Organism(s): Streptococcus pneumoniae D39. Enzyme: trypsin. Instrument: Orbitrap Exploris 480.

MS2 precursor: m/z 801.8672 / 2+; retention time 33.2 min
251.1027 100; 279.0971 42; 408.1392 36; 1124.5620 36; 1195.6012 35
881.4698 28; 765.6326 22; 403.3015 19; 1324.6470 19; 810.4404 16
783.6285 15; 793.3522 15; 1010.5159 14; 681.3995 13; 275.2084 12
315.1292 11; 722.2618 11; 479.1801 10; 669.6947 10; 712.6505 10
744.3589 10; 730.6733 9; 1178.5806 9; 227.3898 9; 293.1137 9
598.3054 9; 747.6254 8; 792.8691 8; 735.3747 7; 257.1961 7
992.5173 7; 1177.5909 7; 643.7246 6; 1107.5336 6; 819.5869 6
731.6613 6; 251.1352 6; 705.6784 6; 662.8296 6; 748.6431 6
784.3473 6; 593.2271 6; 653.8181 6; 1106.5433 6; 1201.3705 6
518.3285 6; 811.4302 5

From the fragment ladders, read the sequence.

The 2+ precursor ion, m/z 801.8672, has neutral mass 1601.720 Da.

The y series goes from the C-terminus, and its starting value is water plus a proton (19.018):
y2 275.2084: +256.1906 = a gap consistent with K + K
y3 403.3015: +128.0931 = K
y4 518.3285: +115.0270 = D
y5 681.3995: +163.0710 = Y
y6 810.4404: +129.0409 = E
y7 881.4698: +71.0294 = A
y8 1010.5159: +129.0461 = E
y9 1124.5620: +114.0461 = N
y10 1195.6012: +71.0392 = A
y11 1324.6470: +129.0458 = E
Beyond the last y ion, up to the whole peptide (MH+): 278.08 = perhaps D + Y, or M + M(+15.99) (order unknown)

b ions in order from the N-terminus, measured from a proton (1.007):
b2 279.0971: +278.0898 = perhaps D + Y, or F + M, or M + M(+15.99) (order unknown)
b3 408.1392: +129.0421 = E
b4 479.1801: +71.0409 = A
b5 593.2271: +114.0470 = N
b6 722.2618: +129.0347 = E

Combined: (278.0898 Da)EANEAEYDK(256.1906 Da). These steps give only the mass of each gap.

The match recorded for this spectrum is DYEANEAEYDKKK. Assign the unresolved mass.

DY weighs 278.090, for the gap of 278.0898.
KK weighs 256.190, for the gap of 256.1906.
Peptide mass: 1601.721 Da (calculated).

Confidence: confident
Marked peaks: 251.1027 a2, 257.1961 y2-H2O, 275.2084 y2, 279.0971 b2, 293.1137 YE internal, 315.1292 EAN internal, 403.3015 y3, 408.1392 b3, 479.1801 b4, 518.3285 y4, 593.2271 b5, 598.3054 y10 2+, 653.8181 y11-H2O 2+, 662.8296 y11 2+, 681.3995 y5, 722.2618 b6, 744.3589 y12 2+, 792.8691 p-H2O 2+, 793.3522 p-NH3 2+, 810.4404 y6, 881.4698 y7, 992.5173 y8-H2O, 1010.5159 y8, 1106.5433 y9-H2O, 1107.5336 y9-NH3, 1124.5620 y9, 1177.5909 y10-H2O, 1178.5806 y10-NH3, 1195.6012 y10, 1324.6470 y11